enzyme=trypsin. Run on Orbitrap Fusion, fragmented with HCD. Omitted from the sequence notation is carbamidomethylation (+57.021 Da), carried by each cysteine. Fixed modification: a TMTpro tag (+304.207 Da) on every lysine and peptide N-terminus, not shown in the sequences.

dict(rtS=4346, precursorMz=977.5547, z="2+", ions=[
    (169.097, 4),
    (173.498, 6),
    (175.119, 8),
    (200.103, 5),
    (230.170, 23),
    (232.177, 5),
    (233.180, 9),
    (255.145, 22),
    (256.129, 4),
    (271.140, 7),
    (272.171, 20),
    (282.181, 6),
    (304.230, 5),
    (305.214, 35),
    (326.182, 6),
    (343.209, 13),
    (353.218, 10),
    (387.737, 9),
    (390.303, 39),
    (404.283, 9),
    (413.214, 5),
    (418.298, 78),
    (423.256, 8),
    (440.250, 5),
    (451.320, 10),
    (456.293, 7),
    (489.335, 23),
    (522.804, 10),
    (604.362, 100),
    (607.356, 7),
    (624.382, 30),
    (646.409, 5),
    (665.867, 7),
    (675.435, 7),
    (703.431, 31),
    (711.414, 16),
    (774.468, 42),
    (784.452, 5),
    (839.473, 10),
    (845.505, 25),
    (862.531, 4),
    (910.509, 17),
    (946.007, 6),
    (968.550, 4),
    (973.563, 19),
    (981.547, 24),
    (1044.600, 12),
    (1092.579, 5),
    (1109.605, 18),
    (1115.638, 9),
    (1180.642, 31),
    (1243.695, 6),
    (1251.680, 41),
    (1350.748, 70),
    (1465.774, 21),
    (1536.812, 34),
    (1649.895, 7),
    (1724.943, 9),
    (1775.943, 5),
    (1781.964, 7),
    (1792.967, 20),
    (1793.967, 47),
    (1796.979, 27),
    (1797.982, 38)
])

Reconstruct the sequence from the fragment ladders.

Precursor (2+) at m/z 977.5547: neutral mass 1953.095 Da.

y ladder, starting at 19.018 for water plus a proton, read from the C-terminus:
y1 175.119: +156.101 = R
y2 272.171: +97.052 = P
y3 343.209: +71.038 = A
y4 456.293: +113.084 = L/I
y6 624.382: +168.089 = a gap (could be A + P, in either order)
y7 711.414: +87.032 = S
y8 839.473: +128.059 = Q
y9 910.509: +71.036 = A
y10 981.547: +71.038 = A
y11 1109.605: +128.058 = Q
y12 1180.642: +71.037 = A
y13 1251.680: +71.038 = A
y14 1350.748: +99.068 = V
y15 1465.774: +115.026 = D
y16 1536.812: +71.038 = A
Remainder from the last y ion to MH+: 417.29 = L/I with the terminal +304.21

Here is the b series, read from the N-terminus and starting from a proton (1.007):
b1 418.298: +417.291 = L/I with the terminal +304.21
b2 489.335: +71.037 = A
b3 604.362: +115.027 = D
b4 703.431: +99.069 = V
b5 774.468: +71.037 = A
b6 845.505: +71.037 = A
b7 973.563: +128.058 = Q
b8 1044.600: +71.037 = A
b9 1115.638: +71.038 = A
b10 1243.695: +128.057 = Q

The steps fix LADVAAQAAQS<gap 168.089>LAPR, where a mass stands for residues that they leave open. L stands for leucine or isoleucine, which have the same mass.

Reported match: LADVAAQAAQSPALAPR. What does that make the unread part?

Gap 168.089 -> PA (168.090)
Calculated mass 1953.097 Da; observed 1953.095 Da.

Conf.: 99%
Peak annotations:
169.097 internal PA
175.119 y(1)
200.103 internal AQ
255.145 y(2)-NH3
256.129 internal SPA
271.140 internal AAQ
272.171 y(2)
282.181 internal PAL
305.214 cleaved tag
326.182 y(3)-NH3
343.209 y(3)
353.218 internal PALA
390.303 a(1)
418.298 b(1)
456.293 y(4)
489.335 b(2)
604.362 b(3)
607.356 y(6)-NH3
624.382 y(6)
675.435 a(4)
703.431 b(4)
711.414 y(7)
774.468 b(5)
839.473 y(8)
845.505 b(6)
910.509 y(9)
968.550 precursor-H2O++
973.563 b(7)
981.547 y(10)
1044.600 b(8)
1092.579 y(11)-NH3
1109.605 y(11)
1115.638 b(9)
1180.642 y(12)
1243.695 b(10)
1251.680 y(13)
1350.748 y(14)
1465.774 y(15)
1536.812 y(16)